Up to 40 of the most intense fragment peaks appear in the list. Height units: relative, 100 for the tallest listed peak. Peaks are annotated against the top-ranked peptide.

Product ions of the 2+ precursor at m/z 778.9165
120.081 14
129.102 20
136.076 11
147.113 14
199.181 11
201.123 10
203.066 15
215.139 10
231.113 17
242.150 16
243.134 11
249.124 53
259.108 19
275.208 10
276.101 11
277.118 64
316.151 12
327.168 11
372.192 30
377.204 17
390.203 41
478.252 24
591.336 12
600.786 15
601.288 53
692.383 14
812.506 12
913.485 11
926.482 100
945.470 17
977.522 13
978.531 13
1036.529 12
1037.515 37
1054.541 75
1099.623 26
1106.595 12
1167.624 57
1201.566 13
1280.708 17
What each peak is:
ion	m/z
y8	926.482
y9	1054.541
b2	277.118
y10	1167.624
a2	249.124
b3	390.203
y9-NH3	1037.515
b3-H2O	372.192
y4	478.252
y1-H2O	129.102
b2-H2O	259.108
y11	1280.708
y3	377.204
LQ internal	242.150
y6	692.383
y1	147.113
F immonium	120.081
y9-H2O	1036.529
y5	591.336
TL internal	215.139
Best hit: EFLLQFSTLTTEK (99%)
Modified residues: none | Mass error: +3.3 ppm | Matched intensity: 68% | Measured neutral mass: 1555.818 Da | Stretches of unproven order: E1-F2, F6-S7, T11-E12

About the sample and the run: The sample was sourced from Lathyrus oleraceus. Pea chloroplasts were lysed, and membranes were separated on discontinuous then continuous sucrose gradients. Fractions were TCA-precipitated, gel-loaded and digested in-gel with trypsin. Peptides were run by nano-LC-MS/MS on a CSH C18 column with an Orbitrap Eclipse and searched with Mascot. Experimental condition: material: chloroplast membrane fraction; extract: sucrose gradient membrane fraction, in-gel tryptic digest. Proteins were proteolysed with trypsin. Instrument: Orbitrap Eclipse.